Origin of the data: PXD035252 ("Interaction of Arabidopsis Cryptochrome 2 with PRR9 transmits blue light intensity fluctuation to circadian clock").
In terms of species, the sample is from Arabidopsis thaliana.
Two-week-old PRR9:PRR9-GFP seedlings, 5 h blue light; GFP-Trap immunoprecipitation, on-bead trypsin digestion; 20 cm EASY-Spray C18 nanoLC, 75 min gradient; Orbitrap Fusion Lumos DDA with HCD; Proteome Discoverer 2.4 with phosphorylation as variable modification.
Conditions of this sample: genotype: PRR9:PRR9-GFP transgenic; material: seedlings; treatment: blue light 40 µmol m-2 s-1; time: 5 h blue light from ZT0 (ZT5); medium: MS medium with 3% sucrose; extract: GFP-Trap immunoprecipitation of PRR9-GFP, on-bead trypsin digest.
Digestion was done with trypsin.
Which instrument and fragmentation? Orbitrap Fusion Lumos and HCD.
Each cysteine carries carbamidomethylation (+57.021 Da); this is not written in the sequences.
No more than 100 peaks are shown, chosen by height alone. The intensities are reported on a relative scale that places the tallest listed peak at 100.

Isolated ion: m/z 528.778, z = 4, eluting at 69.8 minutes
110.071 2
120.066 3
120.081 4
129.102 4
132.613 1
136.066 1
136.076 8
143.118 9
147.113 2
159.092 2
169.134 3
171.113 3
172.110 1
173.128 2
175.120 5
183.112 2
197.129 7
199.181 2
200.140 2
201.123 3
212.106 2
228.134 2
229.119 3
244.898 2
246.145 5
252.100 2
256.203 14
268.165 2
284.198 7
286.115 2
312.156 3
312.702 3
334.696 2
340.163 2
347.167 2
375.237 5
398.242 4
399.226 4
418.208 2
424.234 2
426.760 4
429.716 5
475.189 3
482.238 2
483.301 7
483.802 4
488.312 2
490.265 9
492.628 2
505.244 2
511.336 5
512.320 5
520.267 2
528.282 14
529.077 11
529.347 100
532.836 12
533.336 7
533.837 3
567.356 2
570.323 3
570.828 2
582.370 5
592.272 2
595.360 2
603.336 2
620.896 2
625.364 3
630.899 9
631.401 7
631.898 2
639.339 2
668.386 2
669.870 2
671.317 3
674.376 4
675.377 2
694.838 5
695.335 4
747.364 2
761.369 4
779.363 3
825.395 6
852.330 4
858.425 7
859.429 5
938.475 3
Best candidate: YGSHDYEPVVLIDRPVPR (confidence 0.90)
Intensity explained: 20%
Bond coverage: 7 of 17
Order not shown by the fragments: Y1-E7, I12-D13, R14-P17
Interpreted peaks:
ion	m/z
y1	175.120
y5++	312.702
y7++	426.760
y8++	483.301
y9++	532.836
y10++	582.370
y11++	630.899
b7	852.330
b8++	475.189
imm. H	110.071
imm. Y	136.076
y8++ 13C	483.802
y9++ 13C	533.336
y9++ 13C2	533.837
y11++ 13C	631.401
y11++ 13C2	631.898